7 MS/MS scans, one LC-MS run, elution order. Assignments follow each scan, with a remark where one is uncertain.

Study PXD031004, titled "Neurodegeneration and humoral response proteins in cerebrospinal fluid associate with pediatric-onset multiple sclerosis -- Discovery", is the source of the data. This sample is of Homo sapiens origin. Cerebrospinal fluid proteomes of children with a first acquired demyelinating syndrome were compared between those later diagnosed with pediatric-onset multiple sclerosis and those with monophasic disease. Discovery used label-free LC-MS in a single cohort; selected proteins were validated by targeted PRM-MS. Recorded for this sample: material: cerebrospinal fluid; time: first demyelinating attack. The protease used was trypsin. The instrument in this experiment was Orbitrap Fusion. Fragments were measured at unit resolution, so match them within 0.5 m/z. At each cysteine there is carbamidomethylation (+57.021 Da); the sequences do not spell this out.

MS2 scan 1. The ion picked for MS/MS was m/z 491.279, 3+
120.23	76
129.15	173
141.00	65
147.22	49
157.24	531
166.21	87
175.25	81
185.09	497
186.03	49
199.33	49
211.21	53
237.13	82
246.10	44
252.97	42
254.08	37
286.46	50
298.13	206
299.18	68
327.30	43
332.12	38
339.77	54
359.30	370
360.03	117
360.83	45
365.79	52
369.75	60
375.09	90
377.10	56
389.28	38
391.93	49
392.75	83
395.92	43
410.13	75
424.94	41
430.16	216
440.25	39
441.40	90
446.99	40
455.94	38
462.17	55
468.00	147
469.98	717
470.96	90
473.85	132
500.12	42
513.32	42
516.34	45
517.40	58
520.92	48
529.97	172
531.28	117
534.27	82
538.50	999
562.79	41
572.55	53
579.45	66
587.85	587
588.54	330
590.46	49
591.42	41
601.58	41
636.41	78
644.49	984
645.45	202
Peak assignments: 246.10 y(2) +AR, 531.28 y(5) +PST, 441.40 y(8)^2+ +GHR, 469.98 y(9)^2+ +G, 538.50 y(10)^2+ +H, 359.30 y(10)^3+, 587.85 y(11)^2+ +V, 644.49 y(12)^2+ +L, 430.16 y(12)^3+, 185.09 b(2) +AL, 298.13 b(3) +L, 534.27 b(5) +VH, 516.34 b(5)-H2O, 157.24 a(2)
Rank 1: ALLVHGGHRPSTAR
Match confidence: confident, 99%
Other possibilities: -
Modifications: none | Theoretical neutral mass: 1470.8168 Da | Matched intensity: 60% | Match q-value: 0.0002

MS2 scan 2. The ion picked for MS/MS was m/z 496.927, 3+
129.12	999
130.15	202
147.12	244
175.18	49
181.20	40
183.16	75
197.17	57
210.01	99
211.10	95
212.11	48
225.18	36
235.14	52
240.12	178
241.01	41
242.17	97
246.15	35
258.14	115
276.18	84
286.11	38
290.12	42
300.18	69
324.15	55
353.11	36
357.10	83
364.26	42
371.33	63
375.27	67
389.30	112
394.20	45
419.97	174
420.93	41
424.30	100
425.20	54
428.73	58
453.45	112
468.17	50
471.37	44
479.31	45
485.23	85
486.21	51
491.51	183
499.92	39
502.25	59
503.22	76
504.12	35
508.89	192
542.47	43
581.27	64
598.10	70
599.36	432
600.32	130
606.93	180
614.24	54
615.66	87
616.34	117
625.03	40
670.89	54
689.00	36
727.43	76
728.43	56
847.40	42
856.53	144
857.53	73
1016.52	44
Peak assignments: 147.12 y(1) +K, 276.18 y(2) +E, 258.14 b(2) +EQ, 371.33 b(3) +L, 485.23 b(4) +N, 614.24 b(5) +E, 727.43 b(6) +L, 364.26 b(6)^2+, 856.53 b(7) +E, 428.73 b(7)^2+, 129.12 y(1)-H2O, 389.30 y(3)-H2O, 502.25 y(4)-H2O, 240.12 b(2)-H2O, 419.97 b(7)-H2O^2+, 616.34 y(10)^2+ or y(5)-NH3
Rank 1: EQLNELELLMEK
Match confidence: confident, 98%
Other possibilities: -
Modifications: none | Theoretical neutral mass: 1487.7541 Da | Matched intensity: 41% | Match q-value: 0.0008

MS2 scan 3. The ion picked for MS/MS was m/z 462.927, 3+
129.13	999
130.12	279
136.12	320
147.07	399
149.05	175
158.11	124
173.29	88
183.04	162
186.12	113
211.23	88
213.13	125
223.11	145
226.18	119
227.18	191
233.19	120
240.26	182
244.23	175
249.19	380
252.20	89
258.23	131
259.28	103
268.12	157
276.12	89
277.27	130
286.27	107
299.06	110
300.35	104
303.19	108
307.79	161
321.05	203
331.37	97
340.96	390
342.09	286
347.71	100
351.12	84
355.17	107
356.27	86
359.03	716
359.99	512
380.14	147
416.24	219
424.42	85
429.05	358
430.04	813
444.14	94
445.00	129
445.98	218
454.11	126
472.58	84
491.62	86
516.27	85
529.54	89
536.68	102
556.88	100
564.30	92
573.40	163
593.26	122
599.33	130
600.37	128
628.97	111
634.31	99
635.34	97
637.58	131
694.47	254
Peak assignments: none made
Rank 1: unassigned

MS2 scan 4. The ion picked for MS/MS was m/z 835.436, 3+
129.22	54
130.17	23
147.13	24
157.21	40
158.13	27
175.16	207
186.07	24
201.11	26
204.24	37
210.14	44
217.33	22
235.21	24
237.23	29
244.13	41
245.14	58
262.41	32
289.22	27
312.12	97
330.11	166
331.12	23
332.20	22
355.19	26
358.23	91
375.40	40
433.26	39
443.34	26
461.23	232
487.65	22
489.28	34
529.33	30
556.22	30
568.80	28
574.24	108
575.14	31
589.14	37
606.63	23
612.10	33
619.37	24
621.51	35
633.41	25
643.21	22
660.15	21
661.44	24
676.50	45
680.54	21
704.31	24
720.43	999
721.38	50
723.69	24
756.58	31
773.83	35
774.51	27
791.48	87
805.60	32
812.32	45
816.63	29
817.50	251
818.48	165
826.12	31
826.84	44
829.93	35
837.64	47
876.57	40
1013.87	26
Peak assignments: 147.13 y(1) +K, 720.43 y(6), 330.11 b(3) +SNQ, 358.23 y(3)-NH3, 312.12 b(3)-H2O, 721.38 y(6) iso1
Rank 1: SNQSTFSRPKGHLSEKMTLDLK
Match confidence: fairly confident, 90%
Other possibilities: -
Modifications: none | Theoretical neutral mass: 2503.2853 Da | Matched intensity: 35% | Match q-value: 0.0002

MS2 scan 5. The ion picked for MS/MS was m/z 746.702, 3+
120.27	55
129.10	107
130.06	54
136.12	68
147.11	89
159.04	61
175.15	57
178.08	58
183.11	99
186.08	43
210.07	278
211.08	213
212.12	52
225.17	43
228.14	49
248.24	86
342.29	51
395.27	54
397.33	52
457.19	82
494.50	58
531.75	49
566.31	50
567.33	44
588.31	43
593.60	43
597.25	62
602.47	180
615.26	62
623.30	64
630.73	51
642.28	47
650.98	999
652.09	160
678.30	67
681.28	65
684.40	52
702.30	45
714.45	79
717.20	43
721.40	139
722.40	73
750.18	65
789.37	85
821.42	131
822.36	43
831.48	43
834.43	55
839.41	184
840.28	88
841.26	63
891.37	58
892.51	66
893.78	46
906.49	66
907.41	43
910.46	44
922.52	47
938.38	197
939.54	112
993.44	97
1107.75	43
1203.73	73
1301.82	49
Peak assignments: 147.11 y(1) +K, 248.24 y(2) +T, 395.27 y(3) +F, 678.30 y(5) +PW, 993.44 y(8) +ADE, 1203.73 y(10) +PI, 602.47 y(10)^2+, 650.98 y(11)^2+ +P, 225.17 b(2) +SH, 566.31 b(5) +PLM, 681.28 b(6) +D, 839.41 b(8) +SA, 938.38 b(9) +V, 623.30 b(12)^2+ +PPI, 129.10 y(1)-H2O, 789.37 y(6)-H2O, 821.42 b(8)-H2O, 120.27 F immonium, 159.04 W immonium, 822.36 b(8)-H2O iso1, 840.28 b(8) iso1, 939.54 b(9) iso1
Rank 1: SHPLMDSAVPPIADEPWFTK
Match confidence: confident, 99%
Other possibilities: -
Modifications: none | Theoretical neutral mass: 2237.0827 Da | Matched intensity: 50% | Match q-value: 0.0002

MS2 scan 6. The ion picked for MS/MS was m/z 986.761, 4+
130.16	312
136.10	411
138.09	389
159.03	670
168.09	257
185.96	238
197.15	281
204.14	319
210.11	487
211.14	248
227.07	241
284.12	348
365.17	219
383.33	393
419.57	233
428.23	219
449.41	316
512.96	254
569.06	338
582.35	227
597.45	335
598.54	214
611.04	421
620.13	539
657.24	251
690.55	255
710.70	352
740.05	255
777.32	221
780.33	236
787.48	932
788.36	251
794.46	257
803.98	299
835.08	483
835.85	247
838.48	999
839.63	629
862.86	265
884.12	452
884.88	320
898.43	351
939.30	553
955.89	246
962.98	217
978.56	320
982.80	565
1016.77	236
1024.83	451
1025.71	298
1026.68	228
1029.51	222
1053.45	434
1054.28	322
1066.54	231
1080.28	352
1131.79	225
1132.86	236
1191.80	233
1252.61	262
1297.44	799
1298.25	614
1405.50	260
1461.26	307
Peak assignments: 284.12 y(2) +HK, 428.23 y(4) +SG, 690.55 y(6) +DF, 787.48 y(7) +P, 1131.79 y(10) +SEQ, 794.46 y(20)^3+, 1297.44 y(22)^2+ +PD, 383.33 b(3) +RIL, 597.45 b(5) +TI, 710.70 b(6) +L, 1024.83 b(8) +QW, 512.96 b(8)^2+, 620.13 b(10)^2+ +LT, 1252.61 b(21)^2+, 1053.45 b(26)^3+, 365.17 b(3)-H2O, 838.48 b(7) or y(14)^2+, 136.10 Y immonium, 159.03 W immonium, 788.36 y(7) iso1, 1025.71 b(8) iso1
Rank 1: RILTILQWLTLPDHERPSVYAFYSEQPDFSGHK
Match confidence: confident, 99%
Other possibilities: -
Modifications: none | Theoretical neutral mass: 3943.0057 Da | Matched intensity: 39% | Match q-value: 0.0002

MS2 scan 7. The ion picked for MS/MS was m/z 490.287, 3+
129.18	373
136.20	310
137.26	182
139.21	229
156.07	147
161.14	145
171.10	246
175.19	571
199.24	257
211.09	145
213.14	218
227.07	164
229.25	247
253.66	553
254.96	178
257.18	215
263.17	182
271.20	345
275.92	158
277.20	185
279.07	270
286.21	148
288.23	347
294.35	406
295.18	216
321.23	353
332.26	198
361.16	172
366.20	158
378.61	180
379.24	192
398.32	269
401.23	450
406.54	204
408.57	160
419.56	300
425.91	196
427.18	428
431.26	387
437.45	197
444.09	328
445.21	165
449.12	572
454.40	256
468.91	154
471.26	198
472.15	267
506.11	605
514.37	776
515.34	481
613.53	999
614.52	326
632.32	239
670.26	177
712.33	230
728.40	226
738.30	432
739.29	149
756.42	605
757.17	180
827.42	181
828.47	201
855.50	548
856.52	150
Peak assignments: none made
Rank 1: no peptide assigned